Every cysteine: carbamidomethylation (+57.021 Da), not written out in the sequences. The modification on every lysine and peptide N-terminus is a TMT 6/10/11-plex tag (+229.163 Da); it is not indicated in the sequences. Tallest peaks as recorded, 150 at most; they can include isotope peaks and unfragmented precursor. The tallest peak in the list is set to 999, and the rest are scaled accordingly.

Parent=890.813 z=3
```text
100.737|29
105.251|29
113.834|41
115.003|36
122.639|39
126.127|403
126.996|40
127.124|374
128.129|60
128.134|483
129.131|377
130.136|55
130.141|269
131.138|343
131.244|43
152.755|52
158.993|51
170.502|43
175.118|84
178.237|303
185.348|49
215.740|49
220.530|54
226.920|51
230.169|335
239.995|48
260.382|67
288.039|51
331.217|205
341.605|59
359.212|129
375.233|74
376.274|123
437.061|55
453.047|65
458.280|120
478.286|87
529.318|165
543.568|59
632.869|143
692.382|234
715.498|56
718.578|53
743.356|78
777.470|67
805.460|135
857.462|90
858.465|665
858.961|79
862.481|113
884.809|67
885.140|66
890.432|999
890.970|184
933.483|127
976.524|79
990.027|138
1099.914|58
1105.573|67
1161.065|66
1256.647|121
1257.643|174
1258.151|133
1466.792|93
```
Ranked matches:
1. EVAYLGNEVSDEECLKK: 0.99
PTMs: only the fixed ones
Chemical formula: C108[13C]12H195N24[15N]3O38S
Cleavages seen: 11 of 16
From protein: N-acylneuraminate cytidylyltransferase (CMAS, A0ABI7YXC5)
Residues: 367-383
Residues the ladder does not order: S10-D11, E12-K16
Fragment assignments:
| m/z | ion |
|---|---|
| 126.127 | reporter ion |
| 127.124 | reporter ion |
| 128.129 | reporter ion |
| 128.134 | reporter ion |
| 129.131 | reporter ion |
| 130.136 | reporter ion |
| 130.141 | reporter ion |
| 131.138 | reporter ion |
| 230.169 | intact tag |
| 331.217 | a1 |
| 359.212 | b1 |
| 376.274 | y1 |
| 458.280 | b2 |
| 529.318 | b3 |
| 632.869 | y6²⁺ |
| 692.382 | b4 |
| 777.470 | a5 |
| 805.460 | b5 |
| 862.481 | b6 |
| 884.809 | prec-H2O³⁺ |
| 885.140 | prec-H2O³⁺ iso1 |
| 933.483 | y12²⁺ |
| 976.524 | b7 |
| 990.027 | y13²⁺ |
| 1105.573 | b8 |
| 1466.792 | y8 |

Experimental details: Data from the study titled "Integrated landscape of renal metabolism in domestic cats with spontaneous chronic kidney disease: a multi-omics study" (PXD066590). The sample was sourced from Felis catus. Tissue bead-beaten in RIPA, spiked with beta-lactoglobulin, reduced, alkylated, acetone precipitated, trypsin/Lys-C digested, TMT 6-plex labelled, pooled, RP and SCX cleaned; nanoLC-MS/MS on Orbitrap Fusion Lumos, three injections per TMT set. Sample conditions: material: kidney cortex. Cleavage enzyme: trypsin. The instrument was Orbitrap Fusion Lumos.